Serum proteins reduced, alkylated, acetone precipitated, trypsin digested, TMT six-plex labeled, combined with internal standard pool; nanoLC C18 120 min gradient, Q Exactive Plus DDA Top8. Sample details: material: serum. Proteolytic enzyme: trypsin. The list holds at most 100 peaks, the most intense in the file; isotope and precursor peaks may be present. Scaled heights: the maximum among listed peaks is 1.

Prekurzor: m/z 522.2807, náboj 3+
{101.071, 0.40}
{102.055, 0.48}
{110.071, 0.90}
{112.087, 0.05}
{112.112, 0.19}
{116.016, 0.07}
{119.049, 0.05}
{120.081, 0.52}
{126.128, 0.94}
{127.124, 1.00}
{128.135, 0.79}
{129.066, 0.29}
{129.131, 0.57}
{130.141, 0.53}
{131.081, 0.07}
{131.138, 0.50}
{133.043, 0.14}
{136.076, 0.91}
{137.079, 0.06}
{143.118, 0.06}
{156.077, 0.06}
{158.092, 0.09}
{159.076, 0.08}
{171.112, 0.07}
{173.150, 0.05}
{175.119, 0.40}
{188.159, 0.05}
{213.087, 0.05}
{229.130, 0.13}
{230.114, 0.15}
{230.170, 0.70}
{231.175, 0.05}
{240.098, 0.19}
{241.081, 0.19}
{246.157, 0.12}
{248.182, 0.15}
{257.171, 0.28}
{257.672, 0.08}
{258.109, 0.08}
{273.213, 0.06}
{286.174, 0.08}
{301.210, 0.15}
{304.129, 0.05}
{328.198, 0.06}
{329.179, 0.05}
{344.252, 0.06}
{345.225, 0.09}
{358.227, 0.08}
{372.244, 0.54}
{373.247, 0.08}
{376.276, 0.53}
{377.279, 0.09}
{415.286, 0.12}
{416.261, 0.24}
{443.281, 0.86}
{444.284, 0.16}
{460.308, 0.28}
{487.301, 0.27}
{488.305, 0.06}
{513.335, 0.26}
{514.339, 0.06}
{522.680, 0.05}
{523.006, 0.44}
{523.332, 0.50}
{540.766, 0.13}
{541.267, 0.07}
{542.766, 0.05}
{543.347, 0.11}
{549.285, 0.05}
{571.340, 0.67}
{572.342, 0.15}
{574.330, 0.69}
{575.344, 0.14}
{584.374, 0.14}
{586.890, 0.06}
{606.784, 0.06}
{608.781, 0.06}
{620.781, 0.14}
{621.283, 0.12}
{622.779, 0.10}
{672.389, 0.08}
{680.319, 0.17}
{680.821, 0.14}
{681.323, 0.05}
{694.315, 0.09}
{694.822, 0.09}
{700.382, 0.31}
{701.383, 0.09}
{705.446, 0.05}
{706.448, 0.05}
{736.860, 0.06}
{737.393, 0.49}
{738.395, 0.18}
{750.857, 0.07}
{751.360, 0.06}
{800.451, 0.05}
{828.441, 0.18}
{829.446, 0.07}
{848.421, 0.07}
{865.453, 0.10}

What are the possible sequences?
[TMT6plex]-AAAQEQYSAAVAR
P(correct): 99%

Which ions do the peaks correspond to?
127.124  reporter
126.128  reporter
136.076  imm Y
443.281  b3+
128.135  reporter
230.170  cleaved tag
574.330  y6+
571.340  b4+
129.131  reporter
372.244  b2+
130.141  reporter
131.138  reporter
737.393  y7+
102.055  imm E
101.071  imm Q
175.119  y1+
700.382  b5+
487.301  y5+
416.261  y4+
240.098  int. QE-H2O
738.395  y7+ M+1
828.441  b6+
444.284  b3+ M+1
301.210  b1+
572.342  b4+ M+1
230.114  int. SAA
229.130  y2-NH3+
415.286  a3+
246.157  y2+
543.347  a4+
865.453  y8+
158.092  y1-NH3+
345.225  y3+
701.383  b5+ M+1
373.247  b2+ M+1
672.389  a5+
159.076  int. SA
258.109  int. QE
131.081  int. SA-CO
848.421  y8-NH3+
829.446  b6+ M+1
171.112  int. AV
488.305  y5+ M+1
344.252  a2+
137.079  imm Y M+1
273.213  a1+
143.118  int. AV-CO
328.198  y3-NH3+
329.179  int. SAAV
112.087  imm R-NH3
800.451  a6+
231.175  cleaved tag M+1

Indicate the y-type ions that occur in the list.
y1, y2, y3, y4, y5, y6, y7 and y8.

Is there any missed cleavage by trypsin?
None.